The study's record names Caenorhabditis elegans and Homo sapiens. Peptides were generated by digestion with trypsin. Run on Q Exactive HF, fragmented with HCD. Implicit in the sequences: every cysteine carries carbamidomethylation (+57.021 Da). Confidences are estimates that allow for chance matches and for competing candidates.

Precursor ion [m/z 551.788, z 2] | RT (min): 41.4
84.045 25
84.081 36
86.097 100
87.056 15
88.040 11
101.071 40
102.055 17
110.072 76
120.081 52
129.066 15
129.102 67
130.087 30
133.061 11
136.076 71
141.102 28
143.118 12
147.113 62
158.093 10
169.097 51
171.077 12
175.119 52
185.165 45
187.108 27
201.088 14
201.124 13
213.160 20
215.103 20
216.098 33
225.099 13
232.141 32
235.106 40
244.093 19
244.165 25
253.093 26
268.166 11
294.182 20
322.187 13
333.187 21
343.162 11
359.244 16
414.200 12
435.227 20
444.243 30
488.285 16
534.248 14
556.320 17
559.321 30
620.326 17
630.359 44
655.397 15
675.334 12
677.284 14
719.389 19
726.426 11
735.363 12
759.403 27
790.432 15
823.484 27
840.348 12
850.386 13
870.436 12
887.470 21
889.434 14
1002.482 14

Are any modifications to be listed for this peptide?
Yes. Reportable: oxidation on M7.

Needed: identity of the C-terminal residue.
R, arginine.

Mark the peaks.
Imm-L/I 86.097
Imm-N 87.056
y1-17 158.093
y1 175.119
b2 216.098
y8^2+ 444.243
y5-64 556.320
y6 719.389
y7-64 726.426
y7 790.432
y8-64 823.484
y8 887.470

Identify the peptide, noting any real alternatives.
TNPAVLM[Oxidation]NAR [90%]
Likely interfering peptide: VDQEAAELAR (2+), giving b2 215.103, b3 343.162, y3 359.244, y4 488.285, y5 559.321, y6 630.359, y7 759.403, y9 1002.482